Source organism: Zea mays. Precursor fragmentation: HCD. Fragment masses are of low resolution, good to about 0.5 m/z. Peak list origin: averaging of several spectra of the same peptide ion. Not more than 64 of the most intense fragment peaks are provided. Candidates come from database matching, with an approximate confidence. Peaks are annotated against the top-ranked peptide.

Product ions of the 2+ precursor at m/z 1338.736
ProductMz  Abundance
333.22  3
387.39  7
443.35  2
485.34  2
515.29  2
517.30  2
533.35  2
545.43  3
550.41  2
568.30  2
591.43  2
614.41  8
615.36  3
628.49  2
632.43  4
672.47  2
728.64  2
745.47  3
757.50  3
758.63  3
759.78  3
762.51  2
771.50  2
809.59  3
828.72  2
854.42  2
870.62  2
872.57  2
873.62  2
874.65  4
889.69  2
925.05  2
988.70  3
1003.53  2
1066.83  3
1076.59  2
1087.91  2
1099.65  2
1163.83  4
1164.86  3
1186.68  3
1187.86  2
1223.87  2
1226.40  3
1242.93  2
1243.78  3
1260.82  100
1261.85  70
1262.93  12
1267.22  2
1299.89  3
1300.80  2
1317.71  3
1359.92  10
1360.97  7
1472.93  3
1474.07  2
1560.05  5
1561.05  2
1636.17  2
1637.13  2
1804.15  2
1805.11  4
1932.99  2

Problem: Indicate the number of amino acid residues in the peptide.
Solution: 25 residues.

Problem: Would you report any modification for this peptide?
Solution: Yes. Reportable: oxidation on M4.

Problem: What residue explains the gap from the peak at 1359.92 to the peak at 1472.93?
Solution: Observed difference: 113.01. Matching residue: leucine or isoleucine (L/I). Residue mass: 113.08.

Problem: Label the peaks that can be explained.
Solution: 387.39 (y3); 757.50 (y7); 870.62 (y8); 1163.83 (y11); 1260.82 (y12); 1359.92 (y13); 1472.93 (y14); 1560.05 (y15); 1804.15 (y17); 545.43 (b5); 632.43 (b6); 745.47 (b7); 988.70 (b9); 1317.71 (b12); 485.34 (y4-17); 1242.93 (y12-18); 1243.78 (y12-17); 614.41 (b6-18); 1099.65 (b10-18); 1186.68 (b11-18); 517.30 (a5); 1164.86 (y11 isotope); 1187.86 (b11-18 isotope); 1261.85 (y12 isotope); 1360.97 (y13 isotope); 1474.07 (y14 isotope); 1561.05 (y15 isotope)

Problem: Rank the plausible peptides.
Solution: VGQM[+15.9949]LSIQDESLVPPPVLAALDIVR - high, 99%

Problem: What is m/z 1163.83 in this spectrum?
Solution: m/z 1163.83 is labelled y11, which refers to the last 11 residues (PPVLAALDIVR), charge 1+.